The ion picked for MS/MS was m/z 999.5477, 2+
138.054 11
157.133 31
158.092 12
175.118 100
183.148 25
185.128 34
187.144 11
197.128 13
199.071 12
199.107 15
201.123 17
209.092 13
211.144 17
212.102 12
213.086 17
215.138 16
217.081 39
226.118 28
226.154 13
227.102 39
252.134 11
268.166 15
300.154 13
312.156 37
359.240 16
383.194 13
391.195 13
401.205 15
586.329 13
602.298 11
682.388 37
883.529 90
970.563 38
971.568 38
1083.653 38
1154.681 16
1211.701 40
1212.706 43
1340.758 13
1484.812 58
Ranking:
* ALDTLGSEGALSPGGLASLLR 0.99
Molecular formula: C86H148N24O30; Precursor error: +0.8 ppm; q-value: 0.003; Protein: Complement C4-A (C4A, A0ABM5BYE7); Location: 985-1005; Organism: Vicugna pacos; Precursor neutral mass: 1997.081 Da
What each peak is: 157.133 [a2+]; 158.092 [y1-NH3+]; 175.118 [y1+]; 185.128 [b2+]; 187.144 [internal TL-CO]; 197.128 [internal TL-H2O]; 199.071 [internal DT-H2O]; 201.123 [internal LS]; 212.102 [internal PGG]; 215.138 [internal TL]; 217.081 [internal DT]; 300.154 [b3+]; 383.194 [b4-H2O+]; 401.205 [b4+]; 883.529 [y9+]; 970.563 [y10+]; 971.568 [y10+ isotope]; 1083.653 [y11+]; 1154.681 [y12+]; 1211.701 [y13+]; 1212.706 [y13+ isotope]; 1340.758 [y14+]; 1484.812 [y16+]

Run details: The material is from Vicugna pacos. Sample conditions: material: follicular fluid; time: preovulatory (7-9 mm follicles). Enzyme used for proteolysis: trypsin. MS2 spectra: HCD, acquired on Q Exactive.